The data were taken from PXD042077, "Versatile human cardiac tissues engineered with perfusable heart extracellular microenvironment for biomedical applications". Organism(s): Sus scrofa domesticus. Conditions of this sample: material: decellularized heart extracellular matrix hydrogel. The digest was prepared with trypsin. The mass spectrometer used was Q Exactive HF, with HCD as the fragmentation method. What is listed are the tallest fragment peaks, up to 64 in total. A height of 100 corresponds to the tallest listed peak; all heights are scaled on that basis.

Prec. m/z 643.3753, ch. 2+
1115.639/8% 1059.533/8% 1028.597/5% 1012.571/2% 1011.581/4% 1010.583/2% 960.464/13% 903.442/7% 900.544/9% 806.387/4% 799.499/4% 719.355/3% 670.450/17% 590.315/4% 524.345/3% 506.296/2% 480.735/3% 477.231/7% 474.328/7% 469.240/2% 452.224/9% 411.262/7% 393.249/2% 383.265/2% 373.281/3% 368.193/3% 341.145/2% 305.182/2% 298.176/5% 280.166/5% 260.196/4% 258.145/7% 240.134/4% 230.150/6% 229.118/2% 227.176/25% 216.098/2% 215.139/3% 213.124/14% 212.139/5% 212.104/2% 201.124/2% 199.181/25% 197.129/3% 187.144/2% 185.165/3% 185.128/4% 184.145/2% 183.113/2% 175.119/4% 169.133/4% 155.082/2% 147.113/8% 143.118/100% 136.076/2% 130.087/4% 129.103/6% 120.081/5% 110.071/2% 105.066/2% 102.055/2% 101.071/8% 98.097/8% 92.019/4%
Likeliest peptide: (+57.02)-LSQTEPVTLIK (highly likely)
Mods: carbamidomethylation on the N-terminus
Precursor error: +5.5 ppm
Share of listed intensity explained: 71%
Backbone bonds with an ion: 9 of 10
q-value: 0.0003
Explained peaks:
1115.639/8% [y_10] 1059.533/8% [?] 1028.597/5% [y_9] 1012.571/2% [?] 1011.581/4% [y_9-NH3] 1010.583/2% [y_9-H2O] 960.464/13% [?] 903.442/7% [?] 900.544/9% [y_8] 806.387/4% [?] 799.499/4% [y_7] 719.355/3% [?] 670.450/17% [y_6] 590.315/4% [?] 524.345/3% [internal PVTLI] 506.296/2% [y_9-NH3(2+)] 480.735/3% [?] 477.231/7% [?] 474.328/7% [y_4] 469.240/2% [b_4-H2O] 452.224/9% [?] 411.262/7% [internal PVTL] 393.249/2% [?] 383.265/2% [?] 373.281/3% [y_3] 368.193/3% [b_3-H2O] 341.145/2% [?] 305.182/2% [?] 298.176/5% [internal PVT] 280.166/5% [internal PVT-H2O] 260.196/4% [y_2] 258.145/7% [b_2] 240.134/4% [b_2-H2O] 230.150/6% [a_2] 229.118/2% [?] 227.176/25% [internal LI] 216.098/2% [internal SQ] 215.139/3% [internal TL] 213.124/14% [?] 212.139/5% [?] 212.104/2% [?] 201.124/2% [internal VT] 199.181/25% [internal LI-CO] 197.129/3% [internal PV] 187.144/2% [internal TL-CO] 185.165/3% [?] 185.128/4% [?] 184.145/2% [?] 183.113/2% [internal VT-H2O] 175.119/4% [?] 169.133/4% [internal PV-CO] 155.082/2% [?] 147.113/8% [y_1] 143.118/100% [a_1] 136.076/2% [?] 130.087/4% [y_1-NH3] 129.103/6% [y_1-H2O] 120.081/5% [?] 110.071/2% [?] 105.066/2% [?] 102.055/2% [Imm-E] 101.071/8% [Imm-Q] 98.097/8% [?] 92.019/4% [?]